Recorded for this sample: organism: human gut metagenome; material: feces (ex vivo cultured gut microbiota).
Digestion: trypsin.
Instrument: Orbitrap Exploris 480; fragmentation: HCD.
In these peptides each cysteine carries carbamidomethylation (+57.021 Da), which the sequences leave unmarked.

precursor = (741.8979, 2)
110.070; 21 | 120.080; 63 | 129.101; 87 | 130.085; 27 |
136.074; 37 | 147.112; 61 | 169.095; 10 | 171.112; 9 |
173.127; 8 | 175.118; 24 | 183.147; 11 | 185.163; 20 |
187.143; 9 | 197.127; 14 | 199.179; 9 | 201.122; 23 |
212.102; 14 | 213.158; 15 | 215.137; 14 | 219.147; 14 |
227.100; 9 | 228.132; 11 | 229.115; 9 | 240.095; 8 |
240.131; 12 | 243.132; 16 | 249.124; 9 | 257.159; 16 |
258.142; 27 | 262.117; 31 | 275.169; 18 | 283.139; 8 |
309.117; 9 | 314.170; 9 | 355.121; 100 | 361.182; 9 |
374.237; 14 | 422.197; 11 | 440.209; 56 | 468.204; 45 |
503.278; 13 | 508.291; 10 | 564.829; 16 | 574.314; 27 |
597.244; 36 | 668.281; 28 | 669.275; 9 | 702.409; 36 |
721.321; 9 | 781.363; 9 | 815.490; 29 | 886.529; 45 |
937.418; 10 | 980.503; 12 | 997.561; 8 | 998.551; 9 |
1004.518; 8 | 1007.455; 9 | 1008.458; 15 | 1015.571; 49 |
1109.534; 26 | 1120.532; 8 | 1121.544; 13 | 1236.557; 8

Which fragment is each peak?
y1-H2O 129.10
y1-NH3 130.09
y1 147.11
int. DI-CO 201.12
a3 212.10
int. IE-CO 215.14
int. VQ 228.13
int. DI 229.12
b3 240.10
int. IE 243.13
y2-H2O 257.16
y2-NH3 258.14
y2 275.17
int. IEA 314.17
b4 355.12
y3 374.24
a5 440.21
b5 468.20
y4 503.28
y9++ 508.29
y10++ 564.83
y5 574.31
b6 597.24
b7 668.28
y6 702.41
b8 781.36
y7 815.49
y8 886.53
b10 980.50
y9-H2O 997.56
y9-NH3 998.55
y9 1015.57
b11 1109.53

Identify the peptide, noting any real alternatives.
1. [Gln->pyro-Glu]-QGADIEALKAEVQK 99%

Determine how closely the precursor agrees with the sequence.
The calculated value is m/z 741.8936, and the resulting error is +5.8 ppm.

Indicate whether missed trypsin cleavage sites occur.
Yes, 1; the enzyme did not cut after K9.

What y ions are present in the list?
y1, y2, y3, y4, y5, y6, y7, y8, y9 and y10.